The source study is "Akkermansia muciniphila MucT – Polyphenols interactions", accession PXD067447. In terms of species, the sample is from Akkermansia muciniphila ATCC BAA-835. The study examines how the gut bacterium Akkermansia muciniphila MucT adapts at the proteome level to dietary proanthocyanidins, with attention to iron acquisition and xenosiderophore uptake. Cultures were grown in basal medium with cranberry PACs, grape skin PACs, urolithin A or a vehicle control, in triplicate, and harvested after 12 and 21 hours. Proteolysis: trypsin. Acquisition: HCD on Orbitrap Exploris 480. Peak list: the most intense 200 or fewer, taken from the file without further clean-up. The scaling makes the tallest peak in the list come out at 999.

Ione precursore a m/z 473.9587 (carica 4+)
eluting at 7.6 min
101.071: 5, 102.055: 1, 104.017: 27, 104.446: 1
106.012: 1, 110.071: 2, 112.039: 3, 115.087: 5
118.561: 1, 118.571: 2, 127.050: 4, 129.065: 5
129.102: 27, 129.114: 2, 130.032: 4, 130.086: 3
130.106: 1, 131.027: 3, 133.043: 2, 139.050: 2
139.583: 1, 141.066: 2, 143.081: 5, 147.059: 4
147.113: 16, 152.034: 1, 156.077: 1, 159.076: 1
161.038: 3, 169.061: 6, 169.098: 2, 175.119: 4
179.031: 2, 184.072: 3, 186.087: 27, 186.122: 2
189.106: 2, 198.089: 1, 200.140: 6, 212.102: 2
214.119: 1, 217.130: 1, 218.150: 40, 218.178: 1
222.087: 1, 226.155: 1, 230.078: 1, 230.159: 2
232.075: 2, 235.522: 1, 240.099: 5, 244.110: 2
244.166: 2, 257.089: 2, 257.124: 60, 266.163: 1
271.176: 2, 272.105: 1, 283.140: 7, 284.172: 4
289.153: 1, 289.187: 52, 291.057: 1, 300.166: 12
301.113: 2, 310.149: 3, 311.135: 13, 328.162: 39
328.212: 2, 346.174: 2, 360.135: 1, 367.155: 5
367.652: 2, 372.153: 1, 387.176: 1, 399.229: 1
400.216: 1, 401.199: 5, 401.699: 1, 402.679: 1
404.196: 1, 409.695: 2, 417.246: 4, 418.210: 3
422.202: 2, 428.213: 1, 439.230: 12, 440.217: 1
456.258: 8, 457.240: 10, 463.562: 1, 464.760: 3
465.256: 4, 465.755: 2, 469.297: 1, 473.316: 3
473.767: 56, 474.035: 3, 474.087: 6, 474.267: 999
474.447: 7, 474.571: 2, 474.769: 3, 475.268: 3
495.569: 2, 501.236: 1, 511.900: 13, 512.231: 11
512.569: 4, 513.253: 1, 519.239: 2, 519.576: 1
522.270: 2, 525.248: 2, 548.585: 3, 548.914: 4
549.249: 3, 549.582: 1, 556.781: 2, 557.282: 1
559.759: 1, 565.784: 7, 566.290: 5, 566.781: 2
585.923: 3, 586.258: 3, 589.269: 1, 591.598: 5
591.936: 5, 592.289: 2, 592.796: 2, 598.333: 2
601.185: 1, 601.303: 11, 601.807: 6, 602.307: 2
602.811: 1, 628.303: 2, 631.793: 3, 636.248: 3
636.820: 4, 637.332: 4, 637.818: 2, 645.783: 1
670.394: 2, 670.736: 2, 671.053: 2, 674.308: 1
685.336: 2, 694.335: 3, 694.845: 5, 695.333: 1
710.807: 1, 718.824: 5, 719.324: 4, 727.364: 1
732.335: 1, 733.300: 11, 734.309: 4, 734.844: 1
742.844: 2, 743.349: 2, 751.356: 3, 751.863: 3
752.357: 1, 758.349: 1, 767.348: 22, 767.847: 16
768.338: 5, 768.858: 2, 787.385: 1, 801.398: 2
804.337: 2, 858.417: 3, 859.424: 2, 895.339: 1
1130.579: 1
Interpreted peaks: 147.11: y1+, 284.17: y2+, 598.33: y5+, 858.42: y7+, 522.27: y9++, 565.78: y10++, 601.30: y11++, 636.82: y12++, 694.34: y13++, 751.36: y14++, 501.24: y14+++, 161.04: b2+, 129.10: y1-H2O+, 130.09: y1-NH3+, 266.16: y2-H2O+, 556.78: y10-H2O++, 628.30: y12-NH3++, 685.34: y13-H2O++, 742.84: y14-NH3++, 133.04: a2+, 102.06: imm E, 110.07: imm H, 557.28: y10-H2O++ isotope, 566.29: y10++ isotope, 601.81: y11++ isotope, 602.31: y11++ 2nd isotope, 602.81: y11++ 3rd isotope, 743.35: y14-NH3++ isotope, 751.86: y14++ isotope, 859.42: y7+ isotope
Possible sequences: {"GCGCANDAASGKMEEGKHK": "90%"}
Share of listed intensity explained: 7%
Cleavages seen: 11 of 18
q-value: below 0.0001
Protein: Uncharacterized protein (Amuc_0883, B2UQI1)
Location: 11-29
Precursor neutral mass: 1891.806 Da
Order not shown by the fragments: G1-C2, G3-A5, G11-K12, M13-E14, E15-K17